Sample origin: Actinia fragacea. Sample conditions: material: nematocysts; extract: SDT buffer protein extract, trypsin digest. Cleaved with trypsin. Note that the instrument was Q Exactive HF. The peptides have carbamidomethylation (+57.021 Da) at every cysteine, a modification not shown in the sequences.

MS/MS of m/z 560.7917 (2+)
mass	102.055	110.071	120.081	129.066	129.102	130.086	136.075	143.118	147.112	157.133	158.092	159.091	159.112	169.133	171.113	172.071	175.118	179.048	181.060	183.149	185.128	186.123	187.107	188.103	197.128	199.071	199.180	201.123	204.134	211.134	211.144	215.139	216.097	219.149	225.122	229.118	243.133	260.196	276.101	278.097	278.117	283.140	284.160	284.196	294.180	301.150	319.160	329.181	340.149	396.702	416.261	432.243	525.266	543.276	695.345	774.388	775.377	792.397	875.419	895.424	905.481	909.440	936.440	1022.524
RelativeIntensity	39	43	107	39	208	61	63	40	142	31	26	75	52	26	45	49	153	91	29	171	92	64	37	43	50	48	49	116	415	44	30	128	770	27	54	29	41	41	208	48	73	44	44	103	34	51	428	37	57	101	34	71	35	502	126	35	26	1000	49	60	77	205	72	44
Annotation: y1 (175.118), y6 (695.345), y7 (792.397), y7++ (396.702), y8 (905.481), b2 (216.097), b3 (329.181), y1-NH3 (158.092), y7-H2O (774.388), y7-NH3 (775.377), b2-NH3 (199.071), a2 (188.103), immonium F (120.081)
Best candidate: TNIPSNTAFR
Probability: 90%
PTMs: none | Elemental formula: C48H77N15O16 | Calculated mass: 1119.5673 Da | Error: +1.4 ppm | Explained intensity: 36%